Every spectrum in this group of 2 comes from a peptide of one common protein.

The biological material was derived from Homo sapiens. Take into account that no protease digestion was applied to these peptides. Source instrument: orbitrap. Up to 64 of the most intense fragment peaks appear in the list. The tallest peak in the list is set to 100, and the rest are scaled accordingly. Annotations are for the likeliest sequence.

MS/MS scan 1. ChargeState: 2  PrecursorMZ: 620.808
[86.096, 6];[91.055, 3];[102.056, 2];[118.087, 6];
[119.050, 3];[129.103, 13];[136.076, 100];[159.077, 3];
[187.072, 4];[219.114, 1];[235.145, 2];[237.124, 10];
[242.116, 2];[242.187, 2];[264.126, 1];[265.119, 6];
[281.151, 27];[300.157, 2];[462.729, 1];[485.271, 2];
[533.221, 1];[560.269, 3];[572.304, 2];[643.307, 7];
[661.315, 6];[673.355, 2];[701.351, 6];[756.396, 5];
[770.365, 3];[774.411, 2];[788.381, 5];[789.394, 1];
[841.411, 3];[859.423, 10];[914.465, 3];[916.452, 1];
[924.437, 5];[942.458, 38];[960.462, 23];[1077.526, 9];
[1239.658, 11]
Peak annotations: 118.09 -> y(1), 281.15 -> y(2), 187.07 -> b(2), 300.16 -> b(3), 485.27 -> b(5), 572.30 -> b(6), 701.35 -> b(7), 788.38 -> b(8), 859.42 -> b(9), 960.46 -> b(10), 924.44 -> y(9)-17, 770.37 -> b(8)-18, 841.41 -> b(9)-18, 942.46 -> b(10)-18, 159.08 -> a(2), 673.36 -> a(7), 237.12 -> int. TY-28, 242.19 -> int. IK, 265.12 -> int. TY, 86.10 -> imm. L/I, 102.06 -> imm. E, 136.08 -> imm. Y
Match: GEIKGSESATYV
Probability: 99%

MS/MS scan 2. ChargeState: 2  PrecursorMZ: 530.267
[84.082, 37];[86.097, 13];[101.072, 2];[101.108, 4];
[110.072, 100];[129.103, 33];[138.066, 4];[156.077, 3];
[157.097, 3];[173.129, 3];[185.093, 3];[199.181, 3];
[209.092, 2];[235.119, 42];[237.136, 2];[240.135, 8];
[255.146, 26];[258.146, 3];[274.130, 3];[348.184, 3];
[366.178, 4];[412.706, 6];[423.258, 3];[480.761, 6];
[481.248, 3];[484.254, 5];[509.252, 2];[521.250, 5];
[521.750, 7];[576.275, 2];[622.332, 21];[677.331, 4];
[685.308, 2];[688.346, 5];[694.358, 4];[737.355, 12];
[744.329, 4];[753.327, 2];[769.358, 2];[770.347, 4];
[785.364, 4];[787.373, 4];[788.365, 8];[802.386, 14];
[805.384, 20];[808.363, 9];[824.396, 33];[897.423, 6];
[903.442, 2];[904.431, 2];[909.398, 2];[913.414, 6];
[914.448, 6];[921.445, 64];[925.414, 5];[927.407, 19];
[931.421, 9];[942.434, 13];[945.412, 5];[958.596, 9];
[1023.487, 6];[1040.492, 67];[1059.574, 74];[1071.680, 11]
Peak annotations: 255.15 -> y(2), 484.25 -> y(4), 688.35 -> y(6), 802.39 -> y(7), 931.42 -> y(8), 258.15 -> b(2), 576.28 -> b(5), 677.33 -> b(6), 805.38 -> b(7), 942.43 -> b(8), 237.14 -> y(2)-18, 366.18 -> y(3)-17, 785.36 -> y(7)-17, 913.41 -> y(8)-18, 240.14 -> b(2)-18, 787.37 -> b(7)-18, 788.37 -> b(7)-17, 925.41 -> b(8)-17, 101.11 -> a(1), 914.45 -> a(8), 521.25 -> p-18^2, 521.75 -> p-17^2, 84.08 -> imm. K-17, 101.07 -> imm. Q, 110.07 -> imm. H
Match: KENGFTQHV
Probability: 99%

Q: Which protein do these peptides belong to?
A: La-related protein 1 (LARP1, Q6PKG0).

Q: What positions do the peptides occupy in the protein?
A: GEIKGSESATYV (286-297), KENGFTQHV (881-889).

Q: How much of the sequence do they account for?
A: 21 of 1096 residues covered (2%).